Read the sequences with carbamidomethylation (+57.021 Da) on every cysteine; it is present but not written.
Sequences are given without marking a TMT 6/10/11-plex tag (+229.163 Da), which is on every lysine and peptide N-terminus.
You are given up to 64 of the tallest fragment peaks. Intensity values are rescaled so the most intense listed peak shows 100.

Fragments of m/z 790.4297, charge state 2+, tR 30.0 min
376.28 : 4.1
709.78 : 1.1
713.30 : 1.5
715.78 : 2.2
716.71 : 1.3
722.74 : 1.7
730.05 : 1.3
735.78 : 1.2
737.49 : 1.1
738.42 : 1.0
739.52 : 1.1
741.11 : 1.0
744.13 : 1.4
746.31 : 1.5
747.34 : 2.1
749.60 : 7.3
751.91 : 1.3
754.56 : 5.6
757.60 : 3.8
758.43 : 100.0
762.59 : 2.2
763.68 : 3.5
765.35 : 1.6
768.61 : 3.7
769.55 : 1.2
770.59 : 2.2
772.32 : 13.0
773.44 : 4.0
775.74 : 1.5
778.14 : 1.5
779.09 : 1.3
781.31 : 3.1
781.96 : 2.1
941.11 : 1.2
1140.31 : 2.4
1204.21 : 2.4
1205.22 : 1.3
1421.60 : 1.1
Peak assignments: 376.28 -> y1, 781.31 -> p-H2O++, 747.34 -> b4
Interpretation: QM[Oxidation]NQTLQDK
P(correct): 0.90
Not ruled out: -
Mods: oxidation on M2; Elemental formula: C60[13C]8H116N16[15N]2O22S; Error: +0.4 ppm; Bonds covered: 2 of 8; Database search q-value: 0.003; Source protein: Golgin subfamily B member 1 (GOLGB1, Q14789); Residues: 1096-1104; Measured neutral mass: 1578.845 Da; Order not shown by the fragments: Q1-Q4, T5-D8

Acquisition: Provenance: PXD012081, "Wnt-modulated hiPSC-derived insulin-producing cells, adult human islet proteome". The sample originates from Homo sapiens. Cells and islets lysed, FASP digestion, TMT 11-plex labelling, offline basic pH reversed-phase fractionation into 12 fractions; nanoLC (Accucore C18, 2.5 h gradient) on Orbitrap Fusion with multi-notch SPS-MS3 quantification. The sample: run type: fraction series; material: hiPSC-derived pancreatic endocrine cells and adult pancreatic islets (mixed in TMT pool); extract: basic pH reversed-phase peptide fraction. Proteins were digested with trypsin. Run on Orbitrap Fusion, fragmented with CID. Fragment m/z values are accurate only to about 0.5.